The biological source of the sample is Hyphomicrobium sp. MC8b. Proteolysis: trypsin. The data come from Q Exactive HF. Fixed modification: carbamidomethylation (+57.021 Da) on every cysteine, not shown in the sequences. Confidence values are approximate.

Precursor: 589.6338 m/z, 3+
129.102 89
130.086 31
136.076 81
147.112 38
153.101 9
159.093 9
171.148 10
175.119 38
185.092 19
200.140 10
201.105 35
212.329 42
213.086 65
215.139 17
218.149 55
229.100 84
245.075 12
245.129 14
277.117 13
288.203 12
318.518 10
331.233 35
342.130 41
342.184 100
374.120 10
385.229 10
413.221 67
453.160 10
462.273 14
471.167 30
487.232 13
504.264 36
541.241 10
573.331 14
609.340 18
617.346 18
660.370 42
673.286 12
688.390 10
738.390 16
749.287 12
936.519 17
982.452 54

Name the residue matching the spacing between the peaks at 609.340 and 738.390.
They sit 129.050 apart, and that matches glutamate (E) (residue mass 129.043).

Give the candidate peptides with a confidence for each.
KFPMLAPDEEFMLAK
Reliability: confident, 99%

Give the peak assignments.
129.102 = y1-18, 130.086 = y1-17, 147.112 = y1, 200.140 = y2-18, 218.149 = y2, 331.233 = y3, 342.130 = PDE internal, 342.184 = PML internal, 374.120 = DEE internal, 413.221 = PMLA internal, 462.273 = y4, 471.167 = PDEE internal, 487.232 = b4-17, 504.264 = b4, 609.340 = y5, 617.346 = b5, 738.390 = y6, 982.452 = y8

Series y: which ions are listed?
y1, y2, y3, y4, y5, y6 and y8.

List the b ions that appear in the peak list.
b4 and b5.

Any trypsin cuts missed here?
1, located after K1.